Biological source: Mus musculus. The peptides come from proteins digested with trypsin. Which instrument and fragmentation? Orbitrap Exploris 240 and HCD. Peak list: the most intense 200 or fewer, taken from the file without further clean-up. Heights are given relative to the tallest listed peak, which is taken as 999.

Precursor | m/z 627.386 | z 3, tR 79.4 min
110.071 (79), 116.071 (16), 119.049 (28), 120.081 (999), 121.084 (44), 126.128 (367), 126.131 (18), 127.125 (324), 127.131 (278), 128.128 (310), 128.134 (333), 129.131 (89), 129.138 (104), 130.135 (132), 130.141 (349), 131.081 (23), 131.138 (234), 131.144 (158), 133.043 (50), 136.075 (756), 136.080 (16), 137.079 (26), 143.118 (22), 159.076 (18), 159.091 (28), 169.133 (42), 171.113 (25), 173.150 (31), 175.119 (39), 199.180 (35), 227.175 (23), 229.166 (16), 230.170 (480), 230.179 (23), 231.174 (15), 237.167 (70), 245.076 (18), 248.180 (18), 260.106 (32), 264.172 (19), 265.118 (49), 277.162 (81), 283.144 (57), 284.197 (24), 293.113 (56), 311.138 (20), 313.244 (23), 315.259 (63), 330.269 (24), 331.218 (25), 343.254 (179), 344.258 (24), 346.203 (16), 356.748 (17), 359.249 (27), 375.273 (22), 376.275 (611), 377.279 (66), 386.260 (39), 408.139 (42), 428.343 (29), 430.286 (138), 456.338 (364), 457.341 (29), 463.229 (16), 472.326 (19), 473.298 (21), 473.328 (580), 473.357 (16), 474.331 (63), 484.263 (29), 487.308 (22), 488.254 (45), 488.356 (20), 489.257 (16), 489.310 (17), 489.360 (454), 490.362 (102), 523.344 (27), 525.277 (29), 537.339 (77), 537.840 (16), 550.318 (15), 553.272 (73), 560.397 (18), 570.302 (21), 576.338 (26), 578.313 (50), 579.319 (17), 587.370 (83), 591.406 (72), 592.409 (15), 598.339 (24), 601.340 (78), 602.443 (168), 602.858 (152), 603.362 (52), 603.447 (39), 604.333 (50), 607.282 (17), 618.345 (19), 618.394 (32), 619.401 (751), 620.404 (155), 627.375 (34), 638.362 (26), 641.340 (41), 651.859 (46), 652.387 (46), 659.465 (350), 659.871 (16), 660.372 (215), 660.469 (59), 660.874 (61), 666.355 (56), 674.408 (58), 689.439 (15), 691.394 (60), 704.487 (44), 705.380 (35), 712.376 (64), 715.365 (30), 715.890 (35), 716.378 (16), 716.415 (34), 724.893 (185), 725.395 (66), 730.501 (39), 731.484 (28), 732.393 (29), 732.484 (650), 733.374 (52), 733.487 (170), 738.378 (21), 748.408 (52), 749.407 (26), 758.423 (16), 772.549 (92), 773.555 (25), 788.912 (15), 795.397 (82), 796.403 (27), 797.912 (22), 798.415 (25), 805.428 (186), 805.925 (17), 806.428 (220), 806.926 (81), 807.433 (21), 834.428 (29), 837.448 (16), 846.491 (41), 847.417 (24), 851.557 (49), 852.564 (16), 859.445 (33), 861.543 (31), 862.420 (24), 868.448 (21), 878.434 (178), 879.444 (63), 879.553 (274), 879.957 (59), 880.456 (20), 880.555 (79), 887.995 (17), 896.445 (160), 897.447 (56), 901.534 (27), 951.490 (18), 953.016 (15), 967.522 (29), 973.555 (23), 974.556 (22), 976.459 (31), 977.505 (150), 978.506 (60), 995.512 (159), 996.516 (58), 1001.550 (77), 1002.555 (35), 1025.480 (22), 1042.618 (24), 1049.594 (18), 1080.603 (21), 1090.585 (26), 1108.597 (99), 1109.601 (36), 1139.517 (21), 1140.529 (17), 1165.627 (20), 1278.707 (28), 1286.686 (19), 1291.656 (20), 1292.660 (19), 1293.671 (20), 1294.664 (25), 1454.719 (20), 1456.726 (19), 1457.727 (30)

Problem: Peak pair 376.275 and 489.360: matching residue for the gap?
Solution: The gap amounts to 113.085; the matching residue is leucine or isoleucine (L/I) at residue mass 113.084.

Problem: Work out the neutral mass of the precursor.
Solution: Mass (neutral) 1879.136 Da, computed as (m/z − 1.00728) × 3.

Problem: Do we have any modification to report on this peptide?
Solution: Yes. Modification list: a TMT 6/10/11-plex tag on K16.

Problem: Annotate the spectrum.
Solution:
ion	m/z
y1+ +K[TMT6plex]	376.28
y2+ +L	489.36
y3+ +L	602.44
y4+ +G	659.47
y5+ +L	772.55
y14++	861.54
b2+ +SA	159.08
b6+	553.27
b7+ +L	666.36
b8+ +E	795.40
b9+ +T	896.45
b10+ +V	995.51
b11+ +I	1108.60
b13+ +LG	1278.71
y1-NH3+	359.25
b9-H2O+	878.43
b10-H2O+	977.51
b11-H2O+	1090.59
a6+	525.28
a7+	638.36
a9+	868.45
a10+	967.52
a11+	1080.60
ILG internal	284.20
imm H	110.07
intact tag	230.17
reporter	126.13
reporter	126.13
reporter	127.13
reporter	127.13
reporter	128.13
reporter	128.13
reporter	129.13
reporter	129.14
reporter	130.14
reporter	130.14
reporter	131.14
reporter	131.14
intact tag iso1	231.17
y1+ iso1	377.28
y2+ iso1	490.36
y3+ iso1	603.45
y4+ iso1	660.47
y5+ iso1	773.56
b8+ iso1	796.40
b9-H2O+ iso1	879.44
b9+ iso1	897.45
b10-H2O+ iso1	978.51
b10+ iso1	996.52
b11+ iso1	1109.60

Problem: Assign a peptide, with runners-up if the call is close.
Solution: SALSGHLETVILGLLK[TMT6plex]
Reliability: 99%
Runners-up: none

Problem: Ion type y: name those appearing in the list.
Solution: y1, y2, y3, y4, y5 and y14.

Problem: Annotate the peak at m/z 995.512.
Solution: Peak m/z 995.512 -> b10+: the first 10 residues (SALSGHLETV), charge 1+.

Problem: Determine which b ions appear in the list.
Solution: b2, b6, b7, b8, b9, b10, b11 and b13.

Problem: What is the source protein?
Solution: Annexin A2 (Anxa2, P07356), residues 89 to 104.